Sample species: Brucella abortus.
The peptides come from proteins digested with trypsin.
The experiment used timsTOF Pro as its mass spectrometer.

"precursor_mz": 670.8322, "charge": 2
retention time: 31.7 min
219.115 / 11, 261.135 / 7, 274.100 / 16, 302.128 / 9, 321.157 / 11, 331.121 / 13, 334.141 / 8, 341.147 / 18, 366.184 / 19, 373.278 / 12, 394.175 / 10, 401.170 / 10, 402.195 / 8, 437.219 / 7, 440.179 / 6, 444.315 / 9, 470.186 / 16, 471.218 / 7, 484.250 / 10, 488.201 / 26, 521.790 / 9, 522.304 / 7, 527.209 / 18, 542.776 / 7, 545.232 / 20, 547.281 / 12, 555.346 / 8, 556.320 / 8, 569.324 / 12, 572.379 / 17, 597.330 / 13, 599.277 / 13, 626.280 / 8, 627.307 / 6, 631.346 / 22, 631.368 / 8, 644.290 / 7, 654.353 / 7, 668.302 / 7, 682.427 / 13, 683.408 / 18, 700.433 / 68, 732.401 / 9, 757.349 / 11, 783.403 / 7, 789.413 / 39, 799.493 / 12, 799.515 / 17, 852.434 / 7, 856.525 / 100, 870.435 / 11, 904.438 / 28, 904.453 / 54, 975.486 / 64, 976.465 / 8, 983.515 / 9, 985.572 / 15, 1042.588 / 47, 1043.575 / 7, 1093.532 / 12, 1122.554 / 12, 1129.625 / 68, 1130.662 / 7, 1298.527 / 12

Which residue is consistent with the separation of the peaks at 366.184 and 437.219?
The observed gap, 71.035, agrees with the residue mass of alanine (A), 71.037.

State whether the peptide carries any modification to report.
No modifications to list.

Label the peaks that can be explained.
631.35: y6
732.40: y7 +T
789.41: y8 +G
904.45: y9 +D
975.49: y10 +A
1122.55: y11 +F
219.12: b2 +AF
366.18: b3 +F
437.22: b4 +A
556.32: y5-18
334.14: int. FAD

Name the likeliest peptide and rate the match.
1. AFFADGTGANTLR | 0.99

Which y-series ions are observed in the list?
y6, y7, y8, y9, y10 and y11.

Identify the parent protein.
Aminotransferase, class I (BruAb1_1374, Q57CC9), residues 367 to 379.

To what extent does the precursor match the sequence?
Since the calculated m/z is 670.8333, the error works out to -1.7 ppm.